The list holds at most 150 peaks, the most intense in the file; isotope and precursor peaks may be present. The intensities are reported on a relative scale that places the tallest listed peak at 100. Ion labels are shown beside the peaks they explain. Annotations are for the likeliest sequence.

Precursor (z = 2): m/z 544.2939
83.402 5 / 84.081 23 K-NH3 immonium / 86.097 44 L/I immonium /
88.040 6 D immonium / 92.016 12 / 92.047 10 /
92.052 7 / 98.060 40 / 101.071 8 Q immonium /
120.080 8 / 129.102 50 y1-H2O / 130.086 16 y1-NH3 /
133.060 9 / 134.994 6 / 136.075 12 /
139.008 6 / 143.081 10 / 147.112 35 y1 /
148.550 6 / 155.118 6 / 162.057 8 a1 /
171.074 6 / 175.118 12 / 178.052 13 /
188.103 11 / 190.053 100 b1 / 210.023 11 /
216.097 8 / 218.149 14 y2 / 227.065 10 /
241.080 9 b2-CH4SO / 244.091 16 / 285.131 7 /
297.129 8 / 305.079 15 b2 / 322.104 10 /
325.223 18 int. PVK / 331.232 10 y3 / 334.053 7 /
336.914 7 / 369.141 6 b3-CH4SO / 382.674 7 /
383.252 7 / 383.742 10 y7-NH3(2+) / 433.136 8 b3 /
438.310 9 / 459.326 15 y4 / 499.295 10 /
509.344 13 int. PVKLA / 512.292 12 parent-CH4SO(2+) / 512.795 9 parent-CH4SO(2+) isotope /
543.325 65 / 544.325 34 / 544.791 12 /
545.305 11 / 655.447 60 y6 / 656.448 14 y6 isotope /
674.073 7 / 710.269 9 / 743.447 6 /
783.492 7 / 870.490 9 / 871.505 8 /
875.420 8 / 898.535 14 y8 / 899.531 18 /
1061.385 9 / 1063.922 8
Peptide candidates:
1. [Acetyl]-M[Oxidation]DQPVKLAK	99%
Elemental formula: C47H82N12O15S | Cleavages seen: 7 of 8 | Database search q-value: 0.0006

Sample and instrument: Seawater sequentially filtered (10, 3, 0.2 µm); 0.2 µm filter proteins extracted, TCA precipitated, SDS-PAGE separated into 20 gel slices, in-gel trypsin digestion; label-free LC-MS/MS on Q Exactive. Sample conditions: organism: bacterioplankton community (unclassified bacteria); material: seawater, 0.2-3 µm filter fraction (free-living bacteria); setting: coastal North Sea, 1 m depth, spring phytoplankton bloom; time: sampling day 7; time of day: 9 pm (late); fraction: gel slice 20. The proteins underwent trypsin digestion. Spectra were acquired by HCD fragmentation; the instrument was Q Exactive.